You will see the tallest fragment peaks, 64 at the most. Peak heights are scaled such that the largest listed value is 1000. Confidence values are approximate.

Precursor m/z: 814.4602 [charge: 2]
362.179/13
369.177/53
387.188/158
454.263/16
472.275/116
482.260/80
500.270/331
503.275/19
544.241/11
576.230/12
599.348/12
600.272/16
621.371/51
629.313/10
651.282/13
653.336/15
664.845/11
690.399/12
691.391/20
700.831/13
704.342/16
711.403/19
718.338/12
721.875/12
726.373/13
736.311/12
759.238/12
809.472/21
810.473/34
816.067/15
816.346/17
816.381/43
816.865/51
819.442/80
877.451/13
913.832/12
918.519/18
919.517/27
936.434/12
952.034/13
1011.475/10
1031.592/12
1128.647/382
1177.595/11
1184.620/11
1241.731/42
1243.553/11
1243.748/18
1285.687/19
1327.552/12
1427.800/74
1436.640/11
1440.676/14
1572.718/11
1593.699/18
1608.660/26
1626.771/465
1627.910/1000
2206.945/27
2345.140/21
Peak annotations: 1627.910 parent | 1128.647 y9 | 500.270 b5 | 387.188 b4 | 472.275 a5 | 819.442 y6 | 482.260 b5-H2O | 1427.800 y12 | 369.177 b4-H2O | 621.371 y10 2+ | 1241.731 y10 | 809.472 b8 | 918.519 y7 | 690.399 y5 | 1031.592 y8
ID: SLGEIPIVESEIK(+86.04)K (confidence 70%); alternatively SLGEIPIVESEIKK(+86.04) (confidence 15%)
Localization is not certain.
From protein: Coatomer subunit beta (Copb1, Q9JIF7)
Location: 482-495

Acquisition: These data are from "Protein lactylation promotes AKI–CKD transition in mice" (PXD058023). Sampled organism(s): Mus musculus. Conditions of this sample: material: kidney. Digestion of the proteins employed trypsin. Spectrometer: timsTOF Pro. Where isotope peaks gave a fragment's charge, it was converted to its singly charged m/z.